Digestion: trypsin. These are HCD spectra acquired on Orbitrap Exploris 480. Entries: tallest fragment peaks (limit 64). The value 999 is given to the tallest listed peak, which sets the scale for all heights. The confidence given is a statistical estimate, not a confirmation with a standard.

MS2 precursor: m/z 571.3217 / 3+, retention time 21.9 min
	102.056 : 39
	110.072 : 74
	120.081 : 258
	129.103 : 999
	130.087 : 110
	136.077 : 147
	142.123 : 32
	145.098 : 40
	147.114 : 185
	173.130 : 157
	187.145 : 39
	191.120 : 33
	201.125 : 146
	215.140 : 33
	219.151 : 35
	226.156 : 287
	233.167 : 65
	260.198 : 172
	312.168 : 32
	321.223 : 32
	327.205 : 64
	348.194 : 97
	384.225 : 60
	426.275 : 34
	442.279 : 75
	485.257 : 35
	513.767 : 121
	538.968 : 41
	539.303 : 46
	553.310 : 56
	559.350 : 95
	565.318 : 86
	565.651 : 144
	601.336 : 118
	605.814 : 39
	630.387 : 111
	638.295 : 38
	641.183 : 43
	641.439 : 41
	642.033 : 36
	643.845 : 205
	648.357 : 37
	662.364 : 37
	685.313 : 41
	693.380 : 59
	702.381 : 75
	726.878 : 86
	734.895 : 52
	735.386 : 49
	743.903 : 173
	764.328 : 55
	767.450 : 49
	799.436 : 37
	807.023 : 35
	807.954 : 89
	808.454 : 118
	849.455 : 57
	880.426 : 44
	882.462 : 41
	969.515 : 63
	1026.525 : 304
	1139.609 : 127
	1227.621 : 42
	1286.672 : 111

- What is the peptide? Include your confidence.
  PKTVFLGSDHAGLELK
Probability correct: 99%

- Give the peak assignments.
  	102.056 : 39 [Imm-E]
	110.072 : 74 [Imm-H]
	120.081 : 258 [Imm-F]
	129.103 : 999 [y1-H2O+]
	130.087 : 110 [y1-NH3+]
	136.077 : 147 [?]
	142.123 : 32 [?]
	145.098 : 40 [?]
	147.114 : 185 [y1+]
	173.130 : 157 [internal TV-CO]
	187.145 : 39 [?]
	191.120 : 33 [?]
	201.125 : 146 [internal TV]
	215.140 : 33 [?]
	219.151 : 35 [?]
	226.156 : 287 [b2+]
	233.167 : 65 [?]
	260.198 : 172 [y2+]
	312.168 : 32 [?]
	321.223 : 32 [?]
	327.205 : 64 [b3+]
	348.194 : 97 [internal TVF]
	384.225 : 60 [y7++]
	426.275 : 34 [b4+]
	442.279 : 75 [?]
	485.257 : 35 [y9++]
	513.767 : 121 [y10++]
	538.968 : 41 [y15+++]
	539.303 : 46 [y15+++ iso1]
	553.310 : 56 [?]
	559.350 : 95 [y5+]
	565.318 : 86 [prec-H2O+++]
	565.651 : 144 [prec-NH3+++]
	601.336 : 118 [?]
	605.814 : 39 [b12++]
	630.387 : 111 [y6+]
	638.295 : 38 [?]
	641.183 : 43 [?]
	641.439 : 41 [?]
	642.033 : 36 [?]
	643.845 : 205 [y12++]
	648.357 : 37 [?]
	662.364 : 37 [b13++]
	685.313 : 41 [?]
	693.380 : 59 [y13++]
	702.381 : 75 [?]
	726.878 : 86 [b14++]
	734.895 : 52 [y14-H2O++]
	735.386 : 49 [y14-NH3++]
	743.903 : 173 [y14++]
	764.328 : 55 [?]
	767.450 : 49 [y7+]
	799.436 : 37 [y15-NH3++]
	807.023 : 35 [?]
	807.954 : 89 [y15++]
	808.454 : 118 [y15++ iso1]
	849.455 : 57 [?]
	880.426 : 44 [?]
	882.462 : 41 [y8+]
	969.515 : 63 [y9+]
	1026.525 : 304 [y10+]
	1139.609 : 127 [y11+]
	1227.621 : 42 [?]
	1286.672 : 111 [y12+]